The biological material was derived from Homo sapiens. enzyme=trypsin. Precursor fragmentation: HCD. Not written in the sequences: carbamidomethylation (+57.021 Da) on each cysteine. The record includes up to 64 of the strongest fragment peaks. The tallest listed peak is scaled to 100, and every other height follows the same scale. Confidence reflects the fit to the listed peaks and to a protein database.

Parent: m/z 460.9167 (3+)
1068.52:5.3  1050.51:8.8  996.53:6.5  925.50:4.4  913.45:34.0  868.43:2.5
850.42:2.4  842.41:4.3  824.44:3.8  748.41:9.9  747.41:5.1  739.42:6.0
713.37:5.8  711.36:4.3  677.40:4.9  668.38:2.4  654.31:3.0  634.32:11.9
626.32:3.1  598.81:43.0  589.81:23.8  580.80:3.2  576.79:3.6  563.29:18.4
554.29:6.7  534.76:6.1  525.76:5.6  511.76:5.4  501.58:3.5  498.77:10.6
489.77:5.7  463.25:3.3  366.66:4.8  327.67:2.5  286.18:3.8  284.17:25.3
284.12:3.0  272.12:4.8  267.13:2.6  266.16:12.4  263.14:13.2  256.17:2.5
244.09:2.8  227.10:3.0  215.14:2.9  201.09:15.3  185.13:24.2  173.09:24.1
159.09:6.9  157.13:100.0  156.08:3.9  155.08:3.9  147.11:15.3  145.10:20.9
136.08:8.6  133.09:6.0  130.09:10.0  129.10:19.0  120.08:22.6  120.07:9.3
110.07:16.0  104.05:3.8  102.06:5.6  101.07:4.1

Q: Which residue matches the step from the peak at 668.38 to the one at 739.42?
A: The observed gap, 71.04, agrees with the residue mass of alanine (A), 71.04.

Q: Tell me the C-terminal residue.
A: K = lysine.

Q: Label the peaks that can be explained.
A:
147.11 y1 +K
284.17 y2 +H
668.38 y5 +RLD
739.42 y6 +A
925.50 y7 +W
463.25 y7(2+)
996.53 y8 +A
498.77 y8(2+)
563.29 y9(2+) +E
598.81 y10(2+) +A
185.13 b2 +AI
256.17 b3 +A
129.10 y1-H2O
130.09 y1-NH3
266.16 y2-H2O
489.77 y8-H2O(2+)
554.29 y9-H2O(2+)
589.81 y10-H2O(2+)
157.13 a2
173.09 internal AE-CO
201.09 internal AE
272.12 internal AEA
102.06 imm(E)
110.07 imm(H)
159.09 imm(W)

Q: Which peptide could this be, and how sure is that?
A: AIAEAWARLDHK, 99%